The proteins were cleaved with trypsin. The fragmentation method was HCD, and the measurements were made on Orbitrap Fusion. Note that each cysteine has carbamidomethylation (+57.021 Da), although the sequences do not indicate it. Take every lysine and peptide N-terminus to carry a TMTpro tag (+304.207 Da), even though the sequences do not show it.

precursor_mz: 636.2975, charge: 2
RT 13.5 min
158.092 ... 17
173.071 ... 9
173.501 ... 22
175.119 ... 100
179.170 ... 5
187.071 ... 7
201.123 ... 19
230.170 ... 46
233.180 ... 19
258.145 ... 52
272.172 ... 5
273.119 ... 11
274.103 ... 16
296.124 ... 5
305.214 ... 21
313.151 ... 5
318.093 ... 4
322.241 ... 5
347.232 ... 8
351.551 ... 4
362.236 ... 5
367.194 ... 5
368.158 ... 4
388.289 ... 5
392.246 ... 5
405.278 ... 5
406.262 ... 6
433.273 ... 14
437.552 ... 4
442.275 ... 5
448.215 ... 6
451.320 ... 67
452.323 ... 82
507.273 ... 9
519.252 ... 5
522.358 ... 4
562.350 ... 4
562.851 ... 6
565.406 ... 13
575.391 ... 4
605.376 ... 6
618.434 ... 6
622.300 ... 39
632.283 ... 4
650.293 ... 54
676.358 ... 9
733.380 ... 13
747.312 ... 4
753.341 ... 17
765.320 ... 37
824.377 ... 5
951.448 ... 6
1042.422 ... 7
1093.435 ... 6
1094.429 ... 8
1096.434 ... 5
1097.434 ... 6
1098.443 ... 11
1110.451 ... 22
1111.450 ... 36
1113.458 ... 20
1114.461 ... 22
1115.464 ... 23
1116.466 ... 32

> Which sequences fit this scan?
SDDMASADR
How sure: high, 99%

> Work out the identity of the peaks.
175.119  y1
448.215  y4
519.252  y5
650.293  y6
765.320  y7
392.246  b1
507.273  b2
622.300  b3
753.341  b4
824.377  b5
158.092  y1-17
273.119  y2-17
632.283  y6-18
747.312  y7-18
274.103  int. SAD
305.214  whole tag